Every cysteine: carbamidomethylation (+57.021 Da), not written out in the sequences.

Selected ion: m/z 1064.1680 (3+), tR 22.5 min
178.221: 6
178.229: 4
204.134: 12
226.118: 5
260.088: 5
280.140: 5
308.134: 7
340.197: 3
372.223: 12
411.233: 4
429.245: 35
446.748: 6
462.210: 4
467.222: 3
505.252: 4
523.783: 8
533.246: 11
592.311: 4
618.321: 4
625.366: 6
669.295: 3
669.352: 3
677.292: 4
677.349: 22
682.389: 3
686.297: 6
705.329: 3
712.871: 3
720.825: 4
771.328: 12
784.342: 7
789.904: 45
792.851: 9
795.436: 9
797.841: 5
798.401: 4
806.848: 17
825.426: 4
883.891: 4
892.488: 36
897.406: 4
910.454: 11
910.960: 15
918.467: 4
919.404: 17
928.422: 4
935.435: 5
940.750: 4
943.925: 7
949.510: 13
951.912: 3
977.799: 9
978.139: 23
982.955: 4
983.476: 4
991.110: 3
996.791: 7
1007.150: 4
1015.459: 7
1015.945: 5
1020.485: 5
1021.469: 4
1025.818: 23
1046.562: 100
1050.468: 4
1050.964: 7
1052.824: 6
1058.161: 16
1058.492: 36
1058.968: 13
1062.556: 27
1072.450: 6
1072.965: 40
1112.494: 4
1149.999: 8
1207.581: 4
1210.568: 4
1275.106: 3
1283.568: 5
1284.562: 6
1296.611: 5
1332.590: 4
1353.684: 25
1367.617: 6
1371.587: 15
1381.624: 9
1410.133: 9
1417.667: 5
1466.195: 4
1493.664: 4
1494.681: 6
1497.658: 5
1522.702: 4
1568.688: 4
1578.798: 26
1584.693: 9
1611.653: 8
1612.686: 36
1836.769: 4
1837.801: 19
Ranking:
* DGSPGGKGDRGENGSP[+15.9949]GAPGAP[+15.9949]GHPGPP[+15.9949]GPVGPAGK, more likely than not
Measured neutral mass: 3189.482 Da
Fragment matches: 204.134 [y2] | 226.118 [internal GAP] | 260.088 [b3] | 308.134 [internal P[+15.9949]GH] | 340.197 [internal PGGK] | 372.223 [y4] | 429.245 [y5] | 446.748 [y10^2+] | 462.210 [internal P[+15.9949]GHPG] | 467.222 [internal P[+15.9949]GAPGA] | 523.783 [y12^2+] | 533.246 [internal PGAP[+15.9949]GH] | 592.311 [y13^2+] | 625.366 [y7] | 677.292 [b15-H2O^2+] | 677.349 [y15^2+] | 682.389 [y8] | 686.297 [b15^2+] | 712.871 [y16^2+] | 771.328 [b9] | 789.904 [y18^2+] | 795.436 [y9] | 797.841 [b18-H2O^2+] | 806.848 [b18^2+] | 825.426 [y19^2+] | 883.891 [b20^2+] | 892.488 [y10] | 910.454 [y21^2+] | 910.960 [y21^2+ 13C] | 919.404 [b21^2+] | 949.510 [y11] | 1025.818 [y35^3+] | 1046.562 [y12] | 1058.161 [prec-H2O^3+] | 1058.492 [prec-NH3^3+] | 1072.965 [b24^2+] | 1112.494 [b25-H2O^2+] | 1149.999 [b26^2+] | 1283.568 [b29^2+] | 1284.562 [b14] | 1296.611 [y29^2+] | 1353.684 [y15] | 1371.587 [b15] | 1381.624 [b31^2+] | 1410.133 [b32^2+] | 1417.667 [y32^2+] | 1466.195 [y33^2+] | 1522.702 [b35^2+] | 1578.798 [y18] | 1584.693 [a18] | 1612.686 [b18] | 1837.801 [b21]

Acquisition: The sample comes from Homo sapiens. Digestion enzyme: trypsin. Acquired on Orbitrap Fusion Lumos with HCD.